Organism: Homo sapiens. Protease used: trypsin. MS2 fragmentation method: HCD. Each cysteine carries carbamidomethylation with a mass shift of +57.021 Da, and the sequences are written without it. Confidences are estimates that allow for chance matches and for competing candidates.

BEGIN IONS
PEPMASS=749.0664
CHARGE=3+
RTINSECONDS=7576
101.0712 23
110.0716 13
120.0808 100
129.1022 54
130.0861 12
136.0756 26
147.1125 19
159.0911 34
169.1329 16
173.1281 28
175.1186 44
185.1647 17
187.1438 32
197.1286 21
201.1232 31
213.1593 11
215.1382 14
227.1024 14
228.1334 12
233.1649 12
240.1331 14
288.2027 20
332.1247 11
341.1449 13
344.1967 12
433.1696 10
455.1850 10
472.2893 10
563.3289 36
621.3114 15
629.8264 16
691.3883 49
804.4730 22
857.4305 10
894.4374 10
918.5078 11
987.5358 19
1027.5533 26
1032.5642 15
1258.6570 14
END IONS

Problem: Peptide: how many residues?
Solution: The peptide is 18 residues long.

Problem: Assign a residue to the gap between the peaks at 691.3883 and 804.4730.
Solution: Between the peaks lies a gap of 113.0847, matching leucine or isoleucine (L/I), for which the residue mass is 113.0841.

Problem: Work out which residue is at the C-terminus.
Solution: R, that is, arginine.

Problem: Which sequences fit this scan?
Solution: ISWEKPVFPENNLQFQIR [99%]

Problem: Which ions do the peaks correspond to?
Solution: 101.0712: immonium Q | 120.0808: immonium F | 159.0911: immonium W | 169.1329: PV-CO internal | 173.1281: a(2) | 175.1186: y(1) | 197.1286: PV internal | 201.1232: b(2) | 227.1024: PE internal | 228.1334: NL internal | 288.2027: y(2) | 341.1449: PEN internal | 344.1967: PVF internal | 455.1850: PENN internal | 472.2893: KPVF internal | 563.3289: y(4) | 621.3114: y(10)-NH3²⁺ | 629.8264: y(10)²⁺ | 691.3883: y(5) | 804.4730: y(6) | 918.5078: y(7) | 987.5358: b(8) | 1032.5642: y(8) | 1258.6570: y(10)

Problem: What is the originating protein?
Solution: Leptin receptor (LEPR, P48357), residues 556 to 573.

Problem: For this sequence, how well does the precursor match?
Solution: The calculated m/z equals 749.0637; accordingly, the error equals +3.7 ppm.

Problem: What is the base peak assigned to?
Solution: At m/z 120.0808 the ion is immonium F, which denotes the immonium ion of phenylalanine.